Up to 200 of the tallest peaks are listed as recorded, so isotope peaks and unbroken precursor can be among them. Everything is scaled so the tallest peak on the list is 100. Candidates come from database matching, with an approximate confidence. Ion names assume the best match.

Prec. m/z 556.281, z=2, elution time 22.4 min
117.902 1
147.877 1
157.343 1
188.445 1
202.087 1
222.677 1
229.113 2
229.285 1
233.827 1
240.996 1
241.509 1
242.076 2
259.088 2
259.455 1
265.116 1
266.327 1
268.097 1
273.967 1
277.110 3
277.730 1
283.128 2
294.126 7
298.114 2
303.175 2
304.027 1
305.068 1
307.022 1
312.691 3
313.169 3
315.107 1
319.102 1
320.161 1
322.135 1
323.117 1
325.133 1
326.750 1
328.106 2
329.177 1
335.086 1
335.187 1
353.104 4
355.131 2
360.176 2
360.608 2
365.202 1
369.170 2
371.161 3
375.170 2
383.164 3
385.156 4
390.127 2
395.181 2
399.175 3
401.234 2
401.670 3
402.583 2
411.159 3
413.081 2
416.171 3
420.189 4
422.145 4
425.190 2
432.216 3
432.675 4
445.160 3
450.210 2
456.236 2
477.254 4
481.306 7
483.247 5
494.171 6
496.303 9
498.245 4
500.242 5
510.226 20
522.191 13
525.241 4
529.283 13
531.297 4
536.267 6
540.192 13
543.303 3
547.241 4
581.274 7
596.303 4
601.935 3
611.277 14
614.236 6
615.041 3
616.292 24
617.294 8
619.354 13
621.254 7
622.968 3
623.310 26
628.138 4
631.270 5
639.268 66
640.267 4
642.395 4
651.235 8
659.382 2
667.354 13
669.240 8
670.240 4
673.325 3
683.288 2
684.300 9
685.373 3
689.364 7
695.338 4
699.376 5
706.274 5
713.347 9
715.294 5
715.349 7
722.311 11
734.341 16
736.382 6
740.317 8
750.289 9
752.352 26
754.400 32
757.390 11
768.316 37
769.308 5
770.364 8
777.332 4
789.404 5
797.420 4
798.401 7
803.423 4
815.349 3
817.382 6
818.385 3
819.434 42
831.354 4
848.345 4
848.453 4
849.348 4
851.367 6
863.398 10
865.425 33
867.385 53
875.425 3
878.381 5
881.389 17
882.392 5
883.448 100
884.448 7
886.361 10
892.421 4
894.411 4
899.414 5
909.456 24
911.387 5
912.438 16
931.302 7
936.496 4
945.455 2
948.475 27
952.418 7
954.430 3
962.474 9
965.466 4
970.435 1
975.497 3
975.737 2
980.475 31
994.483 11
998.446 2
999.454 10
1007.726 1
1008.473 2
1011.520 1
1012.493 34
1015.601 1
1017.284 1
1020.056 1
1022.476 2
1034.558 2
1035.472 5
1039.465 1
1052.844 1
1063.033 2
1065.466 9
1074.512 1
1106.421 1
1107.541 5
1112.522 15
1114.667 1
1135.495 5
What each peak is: 481.306 -> y4 | 667.354 -> y6 | 754.400 -> y7 | 883.448 -> y8 | 1012.493 -> y9 | 229.113 -> b2 | 631.270 -> b6 | 768.316 -> b7 | 867.385 -> b8 | 980.475 -> b9 | 736.382 -> y7-H2O | 865.425 -> y8-H2O | 994.483 -> y9-H2O | 750.289 -> b7-H2O | 425.190 -> b8-H2O 2+ | 962.474 -> b9-H2O | 740.317 -> a7 | 411.159 -> SGEH internal | 769.308 -> b7 M+1 | 884.448 -> y8 M+1
Proposed sequence: VEESGEHVIL
Confidence: very strong, 99%
Calculated mass: 1110.5557 Da; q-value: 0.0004; Species: Homo sapiens; Order not fixed by the main ion series: G5-E6

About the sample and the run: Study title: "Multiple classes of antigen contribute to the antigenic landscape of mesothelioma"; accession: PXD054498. In terms of species, the sample is from Homo sapiens. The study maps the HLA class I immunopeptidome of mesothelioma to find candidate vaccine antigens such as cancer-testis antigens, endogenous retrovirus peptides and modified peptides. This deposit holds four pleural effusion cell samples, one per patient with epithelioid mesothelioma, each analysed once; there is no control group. The sample: material: pleural effusion cells; clinical group: epithelioid malignant pleural mesothelioma; extract: HLA class I peptides (W6/32 immunoprecipitation). Protease digestion: not performed. The instrument in this experiment was Bruker Daltonics timsTOF series.